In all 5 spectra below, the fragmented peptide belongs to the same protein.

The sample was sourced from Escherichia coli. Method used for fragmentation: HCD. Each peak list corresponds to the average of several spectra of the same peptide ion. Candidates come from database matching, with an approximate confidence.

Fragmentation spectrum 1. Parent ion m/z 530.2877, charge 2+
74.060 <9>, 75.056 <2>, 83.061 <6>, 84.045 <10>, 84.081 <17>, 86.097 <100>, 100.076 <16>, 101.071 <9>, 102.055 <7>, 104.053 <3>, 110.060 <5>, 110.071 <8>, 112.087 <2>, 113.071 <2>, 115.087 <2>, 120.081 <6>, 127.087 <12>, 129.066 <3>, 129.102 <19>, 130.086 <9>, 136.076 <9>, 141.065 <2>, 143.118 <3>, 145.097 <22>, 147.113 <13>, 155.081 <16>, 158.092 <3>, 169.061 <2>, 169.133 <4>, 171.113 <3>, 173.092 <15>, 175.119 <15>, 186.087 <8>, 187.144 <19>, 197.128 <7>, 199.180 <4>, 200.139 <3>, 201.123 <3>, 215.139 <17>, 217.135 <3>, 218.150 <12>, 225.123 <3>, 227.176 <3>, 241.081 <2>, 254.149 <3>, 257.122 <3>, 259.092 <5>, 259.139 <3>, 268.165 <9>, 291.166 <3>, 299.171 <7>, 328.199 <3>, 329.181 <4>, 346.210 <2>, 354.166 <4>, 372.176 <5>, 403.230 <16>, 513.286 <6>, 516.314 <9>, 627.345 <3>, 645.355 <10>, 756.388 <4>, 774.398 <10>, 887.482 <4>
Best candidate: ATLEDL[+14.0157]GQAK
Confidence: 99%
Peak identities:
T immonium 74.06
E-H2O immonium 84.05
K-NH3 immonium 84.08
L/I immonium 86.10
Q immonium 101.07
E immonium 102.06
y1-H2O 129.10
y1-NH3 130.09
a2 145.10
y1 147.11
b2-H2O 155.08
GQ-CO internal 158.09
b2 173.09
GQ internal 186.09
TL-CO internal 187.14
TL-H2O internal 197.13
y2-H2O 200.14
y2-NH3 201.12
TL internal 215.14
y2 218.15
GQA internal 257.12
b3-H2O 268.17
y3-H2O 328.20
y3-NH3 329.18
y3 346.21
EDL[+14.0157]-H2O internal 354.17
EDL[+14.0157] internal 372.18
y4 403.23
y6-H2O 627.35
y6 645.36
y7-H2O 756.39
y7 774.40
y8 887.48

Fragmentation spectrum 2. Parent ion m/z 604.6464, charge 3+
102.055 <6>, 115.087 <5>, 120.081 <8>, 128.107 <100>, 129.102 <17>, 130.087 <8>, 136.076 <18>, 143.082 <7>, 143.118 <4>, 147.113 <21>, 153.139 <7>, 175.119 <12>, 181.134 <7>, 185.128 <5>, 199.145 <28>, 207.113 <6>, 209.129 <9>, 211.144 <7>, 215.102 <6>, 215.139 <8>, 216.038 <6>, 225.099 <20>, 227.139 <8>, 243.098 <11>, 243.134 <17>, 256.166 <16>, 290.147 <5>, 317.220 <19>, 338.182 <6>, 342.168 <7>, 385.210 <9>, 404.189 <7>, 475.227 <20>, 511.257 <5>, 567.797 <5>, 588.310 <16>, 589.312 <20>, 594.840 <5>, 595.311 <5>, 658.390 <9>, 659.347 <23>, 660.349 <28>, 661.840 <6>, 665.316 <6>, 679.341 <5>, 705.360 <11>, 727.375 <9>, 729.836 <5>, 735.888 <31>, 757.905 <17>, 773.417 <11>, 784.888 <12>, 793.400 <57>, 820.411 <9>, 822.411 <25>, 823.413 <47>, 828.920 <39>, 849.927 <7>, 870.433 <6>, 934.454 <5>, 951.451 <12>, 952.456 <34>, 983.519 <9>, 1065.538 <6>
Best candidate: [+42.0106]-LADLRGQNEDQNVGIK
Confidence: 99%
Peak identities:
E immonium 102.06
a1 128.11
y1-H2O 129.10
y1-NH3 130.09
y1 147.11
a2 199.15
b2-H2O 209.13
b2 227.14
y3 317.22
b3 342.17
b9-H2O^2 511.26
y6 658.39
y12^2 679.34
y13-NH3^2 727.38
y13^2 735.89
y7 773.42
y14-NH3^2 784.89
y14^2 793.40
y15-NH3^2 820.41
y15^2 828.92

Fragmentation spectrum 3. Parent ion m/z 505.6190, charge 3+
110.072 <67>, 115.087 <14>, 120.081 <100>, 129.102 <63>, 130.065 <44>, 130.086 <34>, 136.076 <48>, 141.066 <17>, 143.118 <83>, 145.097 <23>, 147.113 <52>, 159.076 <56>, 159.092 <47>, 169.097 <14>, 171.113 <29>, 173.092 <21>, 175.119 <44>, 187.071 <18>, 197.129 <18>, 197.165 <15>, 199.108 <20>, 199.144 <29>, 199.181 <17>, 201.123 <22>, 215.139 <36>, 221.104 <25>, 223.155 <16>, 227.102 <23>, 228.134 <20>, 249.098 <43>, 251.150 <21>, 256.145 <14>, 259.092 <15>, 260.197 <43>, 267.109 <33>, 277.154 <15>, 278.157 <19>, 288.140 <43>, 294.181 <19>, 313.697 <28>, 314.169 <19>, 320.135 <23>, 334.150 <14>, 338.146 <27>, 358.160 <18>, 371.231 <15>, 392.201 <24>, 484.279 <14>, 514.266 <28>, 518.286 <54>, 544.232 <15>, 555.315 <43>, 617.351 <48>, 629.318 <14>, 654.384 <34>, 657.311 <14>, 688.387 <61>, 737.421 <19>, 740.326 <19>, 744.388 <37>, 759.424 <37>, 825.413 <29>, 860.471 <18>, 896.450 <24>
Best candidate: GIDK[+71.0371]AVTAAVEELK
Confidence: 99%
Peak identities:
y1-H2O 129.10
y1-NH3 130.09
a2 143.12
y1 147.11
b2 171.11
y2 260.20
VEE internal 358.16
y3-H2O 371.23
y4 518.29
y5 617.35
y6 688.39
y7 759.42
y8 860.47

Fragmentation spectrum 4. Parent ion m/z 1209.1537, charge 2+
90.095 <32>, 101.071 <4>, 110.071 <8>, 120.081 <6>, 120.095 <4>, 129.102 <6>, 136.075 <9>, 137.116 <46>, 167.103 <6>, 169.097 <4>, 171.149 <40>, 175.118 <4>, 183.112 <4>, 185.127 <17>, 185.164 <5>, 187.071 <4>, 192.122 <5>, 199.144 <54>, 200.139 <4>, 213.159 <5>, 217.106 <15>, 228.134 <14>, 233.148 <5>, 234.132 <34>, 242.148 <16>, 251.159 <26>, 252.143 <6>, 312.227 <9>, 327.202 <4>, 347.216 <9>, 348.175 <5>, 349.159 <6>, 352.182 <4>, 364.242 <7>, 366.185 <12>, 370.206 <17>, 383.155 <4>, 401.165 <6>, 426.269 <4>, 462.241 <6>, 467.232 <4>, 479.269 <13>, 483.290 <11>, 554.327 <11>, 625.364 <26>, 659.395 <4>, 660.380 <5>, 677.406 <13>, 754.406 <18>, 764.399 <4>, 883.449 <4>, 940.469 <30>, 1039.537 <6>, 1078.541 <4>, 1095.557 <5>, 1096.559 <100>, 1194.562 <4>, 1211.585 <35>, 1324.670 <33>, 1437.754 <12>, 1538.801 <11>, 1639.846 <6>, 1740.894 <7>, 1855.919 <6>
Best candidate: VVINK[+8.0142]DTTTIIDGVGEEAAIQGR[+10.0083]
Confidence: 99%
Peak identities:
Q immonium 101.07
a2 171.15
y1 185.13
VI-CO internal 185.16
GE internal 187.07
b2 199.14
IN-CO internal 200.14
VI internal 213.16
IN internal 228.13
y2 242.15
NK[+8.0142] internal 251.16
K[+8.0142]D internal 252.14
b3 312.23
VIN internal 327.20
INK[+8.0142] internal 364.24
NK[+8.0142]D internal 366.19
y3 370.21
EEAA internal 401.17
b4 426.27
NK[+8.0142]DT internal 467.23
INK[+8.0142]D internal 479.27
y4 483.29
y5 554.33
y6 625.36
b6-H2O 659.40
b6-NH3 660.38
b6 677.41
y7 754.41
y8 883.45
y9 940.47
y10 1039.54
y11-H2O 1078.54
y11 1096.56
y12-NH3 1194.56
y12 1211.59
y13 1324.67
y14 1437.75
y15 1538.80
y16 1639.85
y17 1740.89
y18 1855.92

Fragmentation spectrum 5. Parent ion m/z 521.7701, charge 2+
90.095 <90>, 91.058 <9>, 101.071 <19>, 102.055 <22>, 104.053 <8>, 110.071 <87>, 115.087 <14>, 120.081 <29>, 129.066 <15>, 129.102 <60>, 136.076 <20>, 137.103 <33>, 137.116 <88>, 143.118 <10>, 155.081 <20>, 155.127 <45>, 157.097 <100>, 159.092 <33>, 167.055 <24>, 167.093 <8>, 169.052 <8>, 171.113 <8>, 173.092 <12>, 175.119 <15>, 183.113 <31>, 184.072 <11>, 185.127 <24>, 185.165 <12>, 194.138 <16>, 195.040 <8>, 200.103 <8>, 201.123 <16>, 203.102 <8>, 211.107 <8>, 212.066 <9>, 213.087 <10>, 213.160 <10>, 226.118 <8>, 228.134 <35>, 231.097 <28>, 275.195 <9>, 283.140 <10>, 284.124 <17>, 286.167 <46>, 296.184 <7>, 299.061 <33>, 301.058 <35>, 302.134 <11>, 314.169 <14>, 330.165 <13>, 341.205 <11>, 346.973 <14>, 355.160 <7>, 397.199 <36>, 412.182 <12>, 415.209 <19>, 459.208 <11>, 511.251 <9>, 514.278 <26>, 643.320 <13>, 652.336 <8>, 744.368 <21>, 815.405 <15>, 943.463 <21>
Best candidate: VGAATEVEMK[+8.0142]
Confidence: 99%
Peak identities:
E immonium 102.06
M immonium 104.05
a2 129.10
y1-H2O 137.12
y1 155.13
b2 157.10
GAA internal 200.10
b3 228.13
ATE-H2O internal 284.12
y2 286.17
ATE internal 302.13
TEV internal 330.17
y3-H2O 397.20
y3 415.21
TEVE internal 459.21
b6-H2O 511.25
y4 514.28
y5 643.32
y6 744.37
y7 815.41
y9 943.46

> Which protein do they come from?
Chaperonin GroEL (groEL, P0A6F5).

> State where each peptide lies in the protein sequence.
GIDKAVTAAVEELK (119-132), ATLEDLGQAK (312-321), VVINKDTTTIIDGVGEEAAIQGR (323-345), VGAATEVEMK (381-390), LADLRGQNEDQNVGIK (426-441).

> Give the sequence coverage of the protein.
That is 73 of 548 residues, so 13%.